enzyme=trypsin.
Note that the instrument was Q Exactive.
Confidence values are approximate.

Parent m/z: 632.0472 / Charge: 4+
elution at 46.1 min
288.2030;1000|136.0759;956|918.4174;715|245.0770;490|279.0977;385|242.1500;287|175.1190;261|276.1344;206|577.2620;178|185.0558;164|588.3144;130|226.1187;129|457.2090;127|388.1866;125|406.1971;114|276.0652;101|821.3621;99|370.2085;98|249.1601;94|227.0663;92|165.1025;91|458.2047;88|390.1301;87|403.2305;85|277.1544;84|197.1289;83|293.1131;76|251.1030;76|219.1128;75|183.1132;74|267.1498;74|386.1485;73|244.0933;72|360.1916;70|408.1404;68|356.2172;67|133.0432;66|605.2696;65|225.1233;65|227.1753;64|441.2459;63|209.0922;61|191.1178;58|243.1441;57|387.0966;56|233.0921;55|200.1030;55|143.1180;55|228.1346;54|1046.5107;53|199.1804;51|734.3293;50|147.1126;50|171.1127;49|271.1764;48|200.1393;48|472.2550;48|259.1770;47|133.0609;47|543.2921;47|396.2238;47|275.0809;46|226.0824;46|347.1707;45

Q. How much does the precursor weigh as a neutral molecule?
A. 2524.160 Da, from (m/z − 1.00728) × 4.

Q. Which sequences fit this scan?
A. AGLQAFFQVQDC[Carbamidomethyl]NKPSSEDDIR
Match confidence: near certain, 99%
Other contenders: none found

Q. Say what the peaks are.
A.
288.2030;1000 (y2)|136.0759;956 (none)|918.4174;715 (y8)|245.0770;490 (none)|279.0977;385 (none)|242.1500;287 (b3)|175.1190;261 (y1)|276.1344;206 (none)|577.2620;178 (none)|185.0558;164 (none)|588.3144;130 (b6)|226.1187;129 (none)|457.2090;127 (none)|388.1866;125 (none)|406.1971;114 (none)|276.0652;101 (none)|821.3621;99 (y7)|370.2085;98 (b4)|249.1601;94 (none)|227.0663;92 (none)|165.1025;91 (none)|458.2047;88 (none)|390.1301;87 (none)|403.2305;85 (y3)|277.1544;84 (none)|197.1289;83 (none)|293.1131;76 (none)|251.1030;76 (none)|219.1128;75 (none)|183.1132;74 (none)|267.1498;74 (none)|386.1485;73 (none)|244.0933;72 (none)|360.1916;70 (none)|408.1404;68 (none)|356.2172;67 (none)|133.0432;66 (imm C(cam))|605.2696;65 (none)|225.1233;65 (none)|227.1753;64 (none)|441.2459;63 (b5)|209.0922;61 (none)|191.1178;58 (none)|243.1441;57 (none)|387.0966;56 (none)|233.0921;55 (none)|200.1030;55 (none)|143.1180;55 (none)|228.1346;54 (none)|1046.5107;53 (y9)|199.1804;51 (none)|734.3293;50 (y6)|147.1126;50 (none)|171.1127;49 (none)|271.1764;48 (y2-NH3)|200.1393;48 (none)|472.2550;48 (none)|259.1770;47 (none)|133.0609;47 (none)|543.2921;47 (none)|396.2238;47 (none)|275.0809;46 (none)|226.0824;46 (none)|347.1707;45 (internal QAF)

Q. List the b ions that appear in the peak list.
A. b3, b4, b5 and b6.

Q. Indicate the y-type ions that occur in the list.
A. y1, y2, y3, y6, y7, y8 and y9.